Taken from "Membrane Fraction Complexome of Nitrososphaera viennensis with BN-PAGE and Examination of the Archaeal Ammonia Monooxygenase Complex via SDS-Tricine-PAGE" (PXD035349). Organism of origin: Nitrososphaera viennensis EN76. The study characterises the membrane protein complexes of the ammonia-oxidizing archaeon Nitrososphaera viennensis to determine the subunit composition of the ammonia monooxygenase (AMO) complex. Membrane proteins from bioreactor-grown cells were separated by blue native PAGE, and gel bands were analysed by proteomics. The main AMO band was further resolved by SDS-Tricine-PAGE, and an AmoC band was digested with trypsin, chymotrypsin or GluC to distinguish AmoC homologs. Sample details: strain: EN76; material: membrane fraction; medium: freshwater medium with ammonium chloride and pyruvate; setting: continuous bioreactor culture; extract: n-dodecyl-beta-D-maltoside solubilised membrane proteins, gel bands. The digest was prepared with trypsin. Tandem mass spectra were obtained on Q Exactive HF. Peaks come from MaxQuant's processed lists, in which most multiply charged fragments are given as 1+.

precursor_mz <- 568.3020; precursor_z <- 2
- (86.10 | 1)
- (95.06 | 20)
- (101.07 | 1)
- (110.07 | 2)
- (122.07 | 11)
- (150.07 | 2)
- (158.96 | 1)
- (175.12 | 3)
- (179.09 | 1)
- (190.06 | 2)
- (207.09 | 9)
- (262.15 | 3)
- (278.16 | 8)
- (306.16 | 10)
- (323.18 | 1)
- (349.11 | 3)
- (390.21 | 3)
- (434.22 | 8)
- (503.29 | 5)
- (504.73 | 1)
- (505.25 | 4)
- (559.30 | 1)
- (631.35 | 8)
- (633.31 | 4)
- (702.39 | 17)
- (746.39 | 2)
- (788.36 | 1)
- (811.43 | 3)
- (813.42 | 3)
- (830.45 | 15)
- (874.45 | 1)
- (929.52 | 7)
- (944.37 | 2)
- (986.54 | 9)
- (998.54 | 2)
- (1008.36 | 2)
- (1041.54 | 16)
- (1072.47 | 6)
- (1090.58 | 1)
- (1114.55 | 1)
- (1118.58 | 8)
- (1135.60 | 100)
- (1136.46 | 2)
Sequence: VQHGAPGVGASR - 90%
Mods: none | Chemical formula: C47H78N18O15 | Theoretical neutral mass: 1134.5894 Da | Precursor mass error: +0.0 ppm | Backbone bonds with an ion: 3 of 11 | Protein: Small ribosomal subunit protein uS19 (rps19p, A0A060HH67) | Residues whose order the peaks leave open: V1-V8, G9-A10
Matched peaks: 101.07 is imm. Q; 110.07 is imm. H; 175.12 is y_1; 262.15 is y_2; 390.21 is y_4; 559.30 is p-H2O²⁺; 746.39 is b_8; 874.45 is b_10; 1135.60 is p